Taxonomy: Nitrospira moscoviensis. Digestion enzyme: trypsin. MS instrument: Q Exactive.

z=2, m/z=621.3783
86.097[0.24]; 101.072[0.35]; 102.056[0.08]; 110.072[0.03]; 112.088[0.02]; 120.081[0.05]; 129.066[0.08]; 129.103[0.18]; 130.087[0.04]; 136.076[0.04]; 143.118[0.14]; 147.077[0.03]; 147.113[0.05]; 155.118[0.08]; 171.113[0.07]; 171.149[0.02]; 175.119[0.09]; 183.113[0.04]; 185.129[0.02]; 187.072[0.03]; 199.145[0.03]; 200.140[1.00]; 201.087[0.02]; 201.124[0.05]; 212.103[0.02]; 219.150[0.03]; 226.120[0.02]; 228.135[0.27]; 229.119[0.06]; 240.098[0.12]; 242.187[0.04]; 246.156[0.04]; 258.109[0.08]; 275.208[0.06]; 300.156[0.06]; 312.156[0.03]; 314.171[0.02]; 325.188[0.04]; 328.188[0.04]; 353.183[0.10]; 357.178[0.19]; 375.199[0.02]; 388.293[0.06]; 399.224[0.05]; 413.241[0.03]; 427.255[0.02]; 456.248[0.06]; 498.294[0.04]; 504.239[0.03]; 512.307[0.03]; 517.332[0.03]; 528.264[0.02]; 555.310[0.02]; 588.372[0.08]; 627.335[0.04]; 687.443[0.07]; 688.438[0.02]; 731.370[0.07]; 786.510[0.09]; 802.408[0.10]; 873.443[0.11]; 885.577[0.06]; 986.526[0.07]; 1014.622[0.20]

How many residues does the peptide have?
The peptide is 11 residues long.

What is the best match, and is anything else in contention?
(cam)-AVEVVVAELKK [very likely]

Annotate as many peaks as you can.
86.10 (Imm-L/I); 101.07 (a1); 102.06 (Imm-E); 129.07 (b1); 129.10 (y1-18); 130.09 (y1-17); 143.12 (internal VA-28); 147.11 (y1); 171.11 (internal VA); 171.15 (internal VV-28); 199.15 (internal VV); 200.14 (a2); 201.09 (internal AE); 201.12 (internal VE-28); 228.14 (b2); 229.12 (internal VE); 242.19 (internal LK); 275.21 (y2); 300.16 (internal VAE); 314.17 (internal AEL); 328.19 (internal VEV); 357.18 (b3); 388.29 (y3); 399.22 (internal VVAE); 413.24 (internal VAEL); 427.26 (internal VEVV); 456.25 (b4); 517.33 (y4); 555.31 (b5); 588.37 (y5); 687.44 (y6); 786.51 (y7); 885.58 (y8); 1014.62 (y9)

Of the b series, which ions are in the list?
b1, b2, b3, b4 and b5.

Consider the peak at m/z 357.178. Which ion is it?
The ion b3 accounts for m/z 357.178: the first 3 residues (AVE), charge 1+.

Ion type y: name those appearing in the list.
y1, y2, y3, y4, y5, y6, y7, y8 and y9.